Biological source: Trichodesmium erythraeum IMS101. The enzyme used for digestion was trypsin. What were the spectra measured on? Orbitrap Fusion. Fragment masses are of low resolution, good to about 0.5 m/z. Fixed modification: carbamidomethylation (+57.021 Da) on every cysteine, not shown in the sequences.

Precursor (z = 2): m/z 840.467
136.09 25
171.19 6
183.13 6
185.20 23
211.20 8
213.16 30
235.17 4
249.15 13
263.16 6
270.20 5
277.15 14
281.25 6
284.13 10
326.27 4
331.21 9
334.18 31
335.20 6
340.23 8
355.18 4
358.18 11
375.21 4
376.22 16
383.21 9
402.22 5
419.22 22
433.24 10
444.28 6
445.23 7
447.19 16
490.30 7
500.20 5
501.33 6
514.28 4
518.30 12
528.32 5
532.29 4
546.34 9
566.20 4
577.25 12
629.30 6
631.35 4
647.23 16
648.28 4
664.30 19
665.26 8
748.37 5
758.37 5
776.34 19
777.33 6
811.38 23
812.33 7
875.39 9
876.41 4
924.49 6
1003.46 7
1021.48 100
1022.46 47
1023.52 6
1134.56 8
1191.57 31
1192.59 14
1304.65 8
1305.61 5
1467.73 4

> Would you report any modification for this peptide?
No, nothing to report.

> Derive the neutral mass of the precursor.
(m/z − 1.00728) × 2 = 1678.919 Da.

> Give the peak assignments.
1021.48 (y9), 1022.46 (y9 iso1), 1191.57 (y11), 213.16 (b2), 136.09 (imm. Y), 811.38 (y7), 185.20 (a2), 664.30 (y6), 647.23 (y6-NH3), 376.22 (b3), 1192.59 (y11 iso1), 577.25 (y5), 518.30 (a5), 358.18 (b3-H2O or y3-NH3), 546.34 (b5), 1304.65 (y12), 1134.56 (y10), 665.26 (y6 iso1), 490.30 (y4), 1003.46 (y9-H2O), 812.33 (y7 iso1), 924.49 (y8), 528.32 (b5-H2O), 375.21 (y3), 1467.73 (y13), 648.28 (y6-NH3 iso1), 631.35 (a6)

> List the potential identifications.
{"IVYLGLPLFSSDEVK": "secure, 99%"}

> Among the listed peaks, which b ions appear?
b2, b3 and b5.

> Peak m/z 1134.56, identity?
At m/z 1134.56 the ion is y10, which denotes the last 10 residues (LPLFSSDEVK), charge 1+.